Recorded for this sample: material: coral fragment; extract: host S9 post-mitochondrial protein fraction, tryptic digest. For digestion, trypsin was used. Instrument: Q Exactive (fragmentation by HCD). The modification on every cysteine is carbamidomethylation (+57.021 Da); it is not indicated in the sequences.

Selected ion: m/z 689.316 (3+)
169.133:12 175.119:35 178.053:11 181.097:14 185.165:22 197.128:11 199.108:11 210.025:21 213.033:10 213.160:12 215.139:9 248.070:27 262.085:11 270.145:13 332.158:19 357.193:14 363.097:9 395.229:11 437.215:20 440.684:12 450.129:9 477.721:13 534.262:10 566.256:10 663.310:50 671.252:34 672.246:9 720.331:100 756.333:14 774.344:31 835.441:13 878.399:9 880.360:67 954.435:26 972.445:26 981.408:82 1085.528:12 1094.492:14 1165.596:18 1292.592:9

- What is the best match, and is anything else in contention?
  SCDSKPVPTITCGPEFDR
Probability correct: 0.99

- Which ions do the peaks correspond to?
  175.119 (y1+); 437.215 (y3+); 566.256 (y4+); 663.310 (y5+); 332.158 (y5++); 720.331 (y6+); 880.360 (y7+); 440.684 (y7++); 981.408 (y8+); 1094.492 (y9+); 1292.592 (y11+); 248.070 (b2+); 363.097 (b3+); 450.129 (b4+); 774.344 (b7+); 972.445 (b9+); 1085.528 (b10+); 756.333 (b7-H2O+); 954.435 (b9-H2O+); 477.721 (b9-H2O++); 534.262 (b10-H2O++); 169.133 (int(PV-CO)); 181.097 (int(PT-H2O)); 197.128 (int(PV)); 199.108 (int(PT)); 215.139 (int(TI)); 262.085 (int(TC)); 395.229 (int(PVPT))